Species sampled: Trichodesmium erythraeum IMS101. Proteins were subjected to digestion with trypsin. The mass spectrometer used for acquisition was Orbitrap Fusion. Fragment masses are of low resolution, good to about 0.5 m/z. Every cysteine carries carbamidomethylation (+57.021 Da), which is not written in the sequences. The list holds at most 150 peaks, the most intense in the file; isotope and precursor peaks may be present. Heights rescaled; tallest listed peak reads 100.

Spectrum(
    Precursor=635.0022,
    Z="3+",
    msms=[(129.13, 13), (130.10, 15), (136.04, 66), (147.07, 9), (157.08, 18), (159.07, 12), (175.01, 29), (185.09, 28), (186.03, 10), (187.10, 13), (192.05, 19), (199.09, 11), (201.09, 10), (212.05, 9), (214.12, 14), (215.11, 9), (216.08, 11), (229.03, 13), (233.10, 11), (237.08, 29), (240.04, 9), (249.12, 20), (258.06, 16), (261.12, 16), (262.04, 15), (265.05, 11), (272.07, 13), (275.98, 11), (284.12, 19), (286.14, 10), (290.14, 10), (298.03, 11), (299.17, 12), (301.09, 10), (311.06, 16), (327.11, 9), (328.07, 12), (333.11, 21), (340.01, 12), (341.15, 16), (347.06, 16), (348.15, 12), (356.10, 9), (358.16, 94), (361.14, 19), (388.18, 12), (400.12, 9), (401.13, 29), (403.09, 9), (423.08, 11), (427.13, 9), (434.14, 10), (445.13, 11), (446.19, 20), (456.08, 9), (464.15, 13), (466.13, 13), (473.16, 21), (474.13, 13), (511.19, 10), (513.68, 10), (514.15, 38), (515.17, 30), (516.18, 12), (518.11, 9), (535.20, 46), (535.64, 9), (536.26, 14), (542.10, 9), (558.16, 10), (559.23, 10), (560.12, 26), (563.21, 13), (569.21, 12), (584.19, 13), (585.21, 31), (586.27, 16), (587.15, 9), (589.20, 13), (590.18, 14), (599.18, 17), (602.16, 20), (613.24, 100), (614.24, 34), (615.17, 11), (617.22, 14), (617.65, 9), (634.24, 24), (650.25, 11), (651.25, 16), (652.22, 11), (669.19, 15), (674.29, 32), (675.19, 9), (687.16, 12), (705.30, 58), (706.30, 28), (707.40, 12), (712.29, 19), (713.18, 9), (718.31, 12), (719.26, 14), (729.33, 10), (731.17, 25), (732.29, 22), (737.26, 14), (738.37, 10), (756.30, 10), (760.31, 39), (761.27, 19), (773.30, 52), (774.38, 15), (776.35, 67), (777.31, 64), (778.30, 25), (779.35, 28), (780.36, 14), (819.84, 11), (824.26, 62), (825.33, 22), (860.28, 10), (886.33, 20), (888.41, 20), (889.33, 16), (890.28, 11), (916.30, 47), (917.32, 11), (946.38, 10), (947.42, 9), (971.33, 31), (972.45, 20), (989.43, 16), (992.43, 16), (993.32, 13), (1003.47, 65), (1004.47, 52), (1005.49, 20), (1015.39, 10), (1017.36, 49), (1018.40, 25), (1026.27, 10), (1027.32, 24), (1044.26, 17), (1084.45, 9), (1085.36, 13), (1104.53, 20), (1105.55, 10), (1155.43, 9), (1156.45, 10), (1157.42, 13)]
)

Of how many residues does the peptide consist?
The peptide has 16 residues.

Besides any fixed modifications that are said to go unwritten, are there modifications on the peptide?
No, none.

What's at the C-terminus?
Residue: lysine (K).

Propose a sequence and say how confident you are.
#1 RDEIVFQEIVNNVAEK, near certain, 99%

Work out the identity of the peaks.
  613.24 b5
  773.30 y7
  1017.36 b8
  760.31 b6
  514.15 b4
  614.24 b5 iso1
  674.29 y6
  401.13 b3
  1018.40 b8 iso1
  886.33 y8
  446.19 y4
  888.41 b7
  761.27 b6 iso1
  347.06 y3
  258.06 y2-H2O or b4(2+)
  774.38 y7 iso1
  272.07 b2
  275.98 y2
  756.30 y7-NH3
  729.33 b12(2+)
  1015.39 y9
  675.19 y6 iso1
  147.07 y1